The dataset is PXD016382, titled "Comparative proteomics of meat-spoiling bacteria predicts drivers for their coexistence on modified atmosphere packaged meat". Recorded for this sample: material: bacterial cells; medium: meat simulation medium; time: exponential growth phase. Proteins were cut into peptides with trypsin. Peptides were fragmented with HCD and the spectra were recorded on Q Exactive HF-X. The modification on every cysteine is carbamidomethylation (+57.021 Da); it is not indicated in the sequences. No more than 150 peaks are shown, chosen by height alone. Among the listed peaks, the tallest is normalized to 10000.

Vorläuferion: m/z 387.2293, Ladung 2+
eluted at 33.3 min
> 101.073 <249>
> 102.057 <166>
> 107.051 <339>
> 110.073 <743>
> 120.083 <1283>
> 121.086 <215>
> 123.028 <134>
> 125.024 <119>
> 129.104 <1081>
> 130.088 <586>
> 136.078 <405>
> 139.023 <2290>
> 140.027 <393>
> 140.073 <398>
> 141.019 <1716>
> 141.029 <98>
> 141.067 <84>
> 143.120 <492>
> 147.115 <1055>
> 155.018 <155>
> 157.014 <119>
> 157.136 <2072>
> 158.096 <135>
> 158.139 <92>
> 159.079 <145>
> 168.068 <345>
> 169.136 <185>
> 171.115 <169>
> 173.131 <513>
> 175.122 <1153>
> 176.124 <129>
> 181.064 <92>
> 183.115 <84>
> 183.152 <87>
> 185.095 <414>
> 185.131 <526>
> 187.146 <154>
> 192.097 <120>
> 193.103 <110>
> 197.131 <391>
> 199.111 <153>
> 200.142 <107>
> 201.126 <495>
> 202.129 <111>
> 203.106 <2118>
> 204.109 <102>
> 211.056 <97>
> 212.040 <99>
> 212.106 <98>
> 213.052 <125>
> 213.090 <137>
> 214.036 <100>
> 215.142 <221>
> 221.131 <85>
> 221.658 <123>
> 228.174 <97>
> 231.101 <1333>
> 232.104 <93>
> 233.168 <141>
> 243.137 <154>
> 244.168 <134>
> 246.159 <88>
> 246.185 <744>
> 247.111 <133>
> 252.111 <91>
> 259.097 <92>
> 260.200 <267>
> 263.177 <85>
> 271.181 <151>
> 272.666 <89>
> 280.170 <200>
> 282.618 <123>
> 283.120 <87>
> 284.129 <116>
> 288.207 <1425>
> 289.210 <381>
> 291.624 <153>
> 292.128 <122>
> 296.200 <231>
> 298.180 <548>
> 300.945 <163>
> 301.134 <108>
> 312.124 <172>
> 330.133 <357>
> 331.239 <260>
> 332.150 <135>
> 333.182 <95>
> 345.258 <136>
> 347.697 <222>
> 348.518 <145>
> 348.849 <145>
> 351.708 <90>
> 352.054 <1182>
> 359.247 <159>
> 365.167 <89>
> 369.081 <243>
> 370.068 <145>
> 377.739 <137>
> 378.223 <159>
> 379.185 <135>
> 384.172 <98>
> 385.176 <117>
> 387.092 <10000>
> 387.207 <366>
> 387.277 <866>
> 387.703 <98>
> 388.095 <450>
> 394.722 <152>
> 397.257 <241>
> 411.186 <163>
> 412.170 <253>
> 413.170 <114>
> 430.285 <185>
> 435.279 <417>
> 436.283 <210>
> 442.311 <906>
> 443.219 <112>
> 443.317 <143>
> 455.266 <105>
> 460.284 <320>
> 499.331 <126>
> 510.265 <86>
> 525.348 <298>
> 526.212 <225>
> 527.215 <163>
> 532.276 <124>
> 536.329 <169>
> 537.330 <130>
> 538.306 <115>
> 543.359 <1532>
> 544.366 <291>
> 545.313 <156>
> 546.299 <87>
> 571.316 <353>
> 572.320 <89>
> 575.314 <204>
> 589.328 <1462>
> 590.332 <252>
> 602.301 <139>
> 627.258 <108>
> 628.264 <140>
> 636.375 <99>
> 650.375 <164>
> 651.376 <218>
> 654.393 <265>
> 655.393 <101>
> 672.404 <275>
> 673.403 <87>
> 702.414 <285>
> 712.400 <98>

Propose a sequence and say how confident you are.
1. ALEEALK (probable, 95%)

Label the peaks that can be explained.
102.057 [imm. E]; 129.104 [y_1-H2O]; 130.088 [y_1-NH3]; 147.115 [y_1]; 157.136 [a_2]; 158.139 [a_2 iso1]; 185.131 [b_2]; 260.200 [y_2]; 331.239 [y_3]; 351.708 [y_6(2+)]; 378.223 [prec-H2O(2+)]; 443.219 [b_4]; 460.284 [y_4]; 571.316 [y_5-H2O]; 572.320 [y_5-H2O iso1]; 589.328 [y_5]; 590.332 [y_5 iso1]; 702.414 [y_6]

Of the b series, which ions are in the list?
b2 and b4.

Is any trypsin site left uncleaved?
Missed sites: 0.